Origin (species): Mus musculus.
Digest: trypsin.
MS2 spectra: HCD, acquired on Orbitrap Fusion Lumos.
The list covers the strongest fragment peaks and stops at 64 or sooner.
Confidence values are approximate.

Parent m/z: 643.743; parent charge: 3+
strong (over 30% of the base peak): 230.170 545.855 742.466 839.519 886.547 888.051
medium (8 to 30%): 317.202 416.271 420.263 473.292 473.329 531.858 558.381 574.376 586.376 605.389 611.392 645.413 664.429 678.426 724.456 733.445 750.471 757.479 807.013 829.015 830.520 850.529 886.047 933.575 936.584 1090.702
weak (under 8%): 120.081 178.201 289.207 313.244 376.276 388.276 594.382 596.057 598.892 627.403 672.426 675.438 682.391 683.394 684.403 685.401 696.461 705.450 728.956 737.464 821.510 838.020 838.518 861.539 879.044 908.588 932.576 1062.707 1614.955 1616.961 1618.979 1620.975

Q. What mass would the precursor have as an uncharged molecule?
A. 1928.207 Da, which is the difference m/z − 1.00728 multiplied by 3.

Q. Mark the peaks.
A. 120.081 is F immonium; 230.170 is cleaved tag; 289.207 is a_1+; 317.202 is b_1+; 388.276 is a_2+; 416.271 is b_2+; 420.263 is y_6++; 473.292 is b_3+; 473.329 is y_2+; 545.855 is b_6++; 558.381 is a_4+; 574.376 is y_3+; 586.376 is b_4+; 594.382 is b_7++; 598.892 is y_7++; 627.403 is y_4-H2O+; 645.413 is y_4+; 672.426 is y_8++; 675.438 is GLFK(+229.16) internal; 678.426 is b_9++; 705.450 is a_5+; 724.456 is y_5-H2O+; 728.956 is b_10++; 733.445 is b_5+; 742.466 is y_5+; 757.479 is y_10++; 807.013 is y_11++; 821.510 is y_6-H2O+; 839.519 is y_6+; 1062.707 is a_6+; 1090.702 is b_6+

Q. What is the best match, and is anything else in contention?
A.
1) (+229.16)-SVGLFK(+229.16)PPATK(+229.16)P (prob. 99%)

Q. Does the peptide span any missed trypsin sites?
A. No, none.

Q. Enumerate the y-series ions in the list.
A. y2, y3, y4, y5, y6, y7, y8, y10 and y11.